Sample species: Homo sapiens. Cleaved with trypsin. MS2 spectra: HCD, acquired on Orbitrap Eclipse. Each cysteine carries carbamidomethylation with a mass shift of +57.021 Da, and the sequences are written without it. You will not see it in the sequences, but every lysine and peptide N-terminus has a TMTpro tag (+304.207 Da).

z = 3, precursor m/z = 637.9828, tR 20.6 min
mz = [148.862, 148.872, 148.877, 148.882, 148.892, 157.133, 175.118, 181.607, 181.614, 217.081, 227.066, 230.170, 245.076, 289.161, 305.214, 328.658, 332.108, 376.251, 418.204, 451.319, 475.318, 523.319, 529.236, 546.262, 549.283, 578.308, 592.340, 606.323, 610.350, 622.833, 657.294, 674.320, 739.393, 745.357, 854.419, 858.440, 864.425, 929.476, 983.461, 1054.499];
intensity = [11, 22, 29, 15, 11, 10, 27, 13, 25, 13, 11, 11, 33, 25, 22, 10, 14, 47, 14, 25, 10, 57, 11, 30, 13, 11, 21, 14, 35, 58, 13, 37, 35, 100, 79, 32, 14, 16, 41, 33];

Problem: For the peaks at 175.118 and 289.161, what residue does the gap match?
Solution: Spacing 114.043 -> asparagine (N), residue mass 114.043.

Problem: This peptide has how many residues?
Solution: The peptide is 14 residues long.

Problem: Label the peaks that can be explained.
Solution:
175.118 y1
217.081 internal SE
227.066 internal ED-18
245.076 internal ED
289.161 y2
305.214 whole tag
328.658 y5-18^2
332.108 internal SED
376.251 b1
418.204 y3
523.319 b2
529.236 y4-17
546.262 y4
592.340 b3-18
610.350 b3
657.294 y5-17
674.320 y5
739.393 b4
745.357 y6
854.419 b5
858.440 y7
929.476 y8
983.461 b6
1054.499 b7

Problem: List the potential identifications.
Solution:
1. AFSEDEALAQQENR [near certain]

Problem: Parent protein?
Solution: Rho GTPase-activating protein 39 (ARHGAP39, Q9C0H5), residues 602 to 615.